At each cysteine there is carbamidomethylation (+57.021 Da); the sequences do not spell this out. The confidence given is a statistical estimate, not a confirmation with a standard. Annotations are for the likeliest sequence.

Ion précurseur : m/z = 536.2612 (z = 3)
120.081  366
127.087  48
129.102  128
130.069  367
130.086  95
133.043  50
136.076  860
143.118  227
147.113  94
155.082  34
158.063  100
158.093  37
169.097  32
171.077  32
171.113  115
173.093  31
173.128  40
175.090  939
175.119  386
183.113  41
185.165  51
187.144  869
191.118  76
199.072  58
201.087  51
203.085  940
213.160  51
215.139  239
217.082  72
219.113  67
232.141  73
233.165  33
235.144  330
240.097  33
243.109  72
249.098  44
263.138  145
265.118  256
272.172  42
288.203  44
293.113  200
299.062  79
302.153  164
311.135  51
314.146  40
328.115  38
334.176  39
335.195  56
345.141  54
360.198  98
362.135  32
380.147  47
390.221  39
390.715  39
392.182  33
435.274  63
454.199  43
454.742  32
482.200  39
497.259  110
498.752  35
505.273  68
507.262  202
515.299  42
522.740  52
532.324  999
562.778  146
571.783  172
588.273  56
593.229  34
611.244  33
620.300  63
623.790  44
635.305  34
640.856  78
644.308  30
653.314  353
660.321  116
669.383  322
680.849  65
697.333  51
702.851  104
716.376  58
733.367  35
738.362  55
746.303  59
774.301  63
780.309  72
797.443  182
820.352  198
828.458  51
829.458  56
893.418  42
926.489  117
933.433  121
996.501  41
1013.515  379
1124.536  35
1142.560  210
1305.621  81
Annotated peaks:
120.08	immonium F
136.08	immonium Y
143.12	internal AV-CO
158.09	y1-NH3
171.11	internal AV
175.09	a2
175.12	y1
199.07	internal ES-H2O
203.09	b2
217.08	internal ES
235.14	internal VY-CO
263.14	internal VY
265.12	internal YE-CO
288.20	y2
293.11	internal YE
302.15	b3
334.18	internal AVY
335.20	y5(2+)
345.14	internal SEQ
362.14	internal YES-H2O
380.15	internal YES
390.72	y6-NH3(2+)
392.18	internal VYE
435.27	y3
454.74	y7-H2O(2+)
482.20	internal SEQH
498.75	y8-NH3(2+)
507.26	y8(2+)
515.30	y4-NH3
532.32	y4
562.78	y9-H2O(2+)
571.78	y9(2+)
644.31	y10-H2O(2+)
653.31	y10(2+)
669.38	y5
702.85	y11(2+)
738.36	y12(2+)
797.44	y6
926.49	y7
1013.52	y8
1142.56	y9
1305.62	y10
Likeliest peptide: MAVYESEQHPFLR (0.99)
Calculated monoisotopic mass: 1605.7610 Da
Mass error: +0.5 ppm
Explained intensity: 65%
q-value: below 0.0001
From protein: Class I glutamine amidotransferase family protein (MXAN_3825, Q1D5R6)
Location: 52-64
Stretches of unproven order: none

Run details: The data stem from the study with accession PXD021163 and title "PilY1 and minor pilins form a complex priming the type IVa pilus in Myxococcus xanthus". The analysed material came from Myxococcus xanthus DK 1622. Sample conditions: strain: DK1622 derivative. Digest: trypsin. The experiment used Q Exactive as its mass spectrometer.